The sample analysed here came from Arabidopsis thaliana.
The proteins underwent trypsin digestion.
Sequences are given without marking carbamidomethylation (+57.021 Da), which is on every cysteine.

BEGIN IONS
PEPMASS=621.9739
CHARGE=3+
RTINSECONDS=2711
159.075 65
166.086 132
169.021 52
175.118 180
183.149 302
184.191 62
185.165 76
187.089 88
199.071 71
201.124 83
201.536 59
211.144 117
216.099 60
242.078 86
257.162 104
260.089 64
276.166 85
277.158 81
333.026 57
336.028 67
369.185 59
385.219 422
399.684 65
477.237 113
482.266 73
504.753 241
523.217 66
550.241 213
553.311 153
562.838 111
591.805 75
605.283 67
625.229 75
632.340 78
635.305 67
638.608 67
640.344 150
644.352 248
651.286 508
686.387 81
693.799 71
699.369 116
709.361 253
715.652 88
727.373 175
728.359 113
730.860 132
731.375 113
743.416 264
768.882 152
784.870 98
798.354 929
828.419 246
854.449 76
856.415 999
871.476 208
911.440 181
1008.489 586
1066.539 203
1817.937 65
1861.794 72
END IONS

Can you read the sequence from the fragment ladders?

Precursor (3+) at m/z 621.9739: neutral mass 1862.900 Da.

y ions: C-terminus first, starting mass water plus a proton (19.018):
y1 175.118: +156.100 = R
y2 276.166: +101.048 = T
y4 550.241: +274.075 = a gap that may be C(+57.02) + N (this step gives no order)
y5 651.286: +101.045 = T
y6 798.354: +147.068 = F
y7 911.440: +113.086 = L/I
y8 1008.489: +97.049 = P
From the last y ion up to MH+: 855.42 = an open gap

Starting from a proton (1.007), the b series reads from the N-terminus:
b ion 385.219: +384.212 = an open gap
b ion 482.266: +97.047 = P
b ion 553.311: +71.045 = A
b ion 640.344: +87.033 = S
b ion 727.373: +87.029 = S
b ion 856.415: +129.042 = E
b ion 1066.539: +210.124 = a gap that may be L/I + P (this step gives no order)

Sequence with mass gaps: <gap 384.212>PASSEPLFT<gap 274.075>TR. Mass does not tell L from I, so L stands for either.

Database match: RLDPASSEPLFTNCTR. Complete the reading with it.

RLD weighs 384.212, for the gap of 384.212.
NC(+57.02) weighs 274.074, for the gap of 274.075.
Whole peptide: calculated 1862.894 Da, measured 1862.900.

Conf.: secure, 99%
Interpreted peaks: 175.118 [y1], 276.166 [y2], 550.241 [y4], 651.286 [y5], 798.354 [y6], 399.684 [y6 2+], 911.440 [y7], 1008.489 [y8], 504.753 [y8 2+], 385.219 [b3], 482.266 [b4], 553.311 [b5], 277.158 [b5 2+], 640.344 [b6], 727.373 [b7], 856.415 [b8], 477.237 [b9 2+], 1066.539 [b10], 709.361 [b7-H2O], 828.419 [a8], 159.075 [int(AS)], 183.149 [int(PL-CO)], 211.144 [int(PL)], 216.099 [int(TN)]